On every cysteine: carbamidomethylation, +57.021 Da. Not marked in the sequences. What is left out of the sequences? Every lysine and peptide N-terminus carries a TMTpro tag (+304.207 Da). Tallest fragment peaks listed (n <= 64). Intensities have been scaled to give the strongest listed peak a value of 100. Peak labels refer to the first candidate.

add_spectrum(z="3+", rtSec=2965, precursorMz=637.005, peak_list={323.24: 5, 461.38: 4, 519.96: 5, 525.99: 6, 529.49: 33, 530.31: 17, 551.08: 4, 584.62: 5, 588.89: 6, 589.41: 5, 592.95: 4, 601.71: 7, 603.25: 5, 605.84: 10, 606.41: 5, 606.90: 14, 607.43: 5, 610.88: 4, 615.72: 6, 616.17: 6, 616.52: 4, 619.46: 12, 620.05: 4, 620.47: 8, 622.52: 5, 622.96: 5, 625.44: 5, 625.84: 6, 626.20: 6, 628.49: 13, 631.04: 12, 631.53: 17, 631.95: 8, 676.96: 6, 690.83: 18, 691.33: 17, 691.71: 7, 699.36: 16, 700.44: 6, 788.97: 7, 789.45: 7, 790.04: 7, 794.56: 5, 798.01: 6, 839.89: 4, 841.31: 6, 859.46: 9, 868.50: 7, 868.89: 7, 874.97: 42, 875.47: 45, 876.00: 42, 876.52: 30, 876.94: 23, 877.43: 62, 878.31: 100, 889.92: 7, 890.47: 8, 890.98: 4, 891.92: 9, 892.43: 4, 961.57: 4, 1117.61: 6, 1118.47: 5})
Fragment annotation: 461.38 = b1, 525.99 = b7^2, 529.49 = y5, 605.84 = b8^2, 631.04 = prec-H2O^3, 690.83 = b10^2, 699.36 = y7, 788.97 = b12^2, 859.46 = y8, 878.31 = b5
What it could be:
  RGSLCATCGLPVTGR: 0.95
Formula: C72[13C]7H138N24[15N]2O24S2
Bond coverage: 6 of 14
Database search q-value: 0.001
Organism: Homo sapiens

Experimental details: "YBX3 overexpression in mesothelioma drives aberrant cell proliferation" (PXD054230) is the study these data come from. Sample origin: Homo sapiens. Sample conditions: material: cultured cells; mixed conditions: mesothelioma patient-derived cell lines 7T, 8T, 13T and healthy primary control cells. The protease used was trypsin. MS2 spectra: CID, acquired on Orbitrap Fusion Lumos. Fragment tolerance: 0.5 m/z.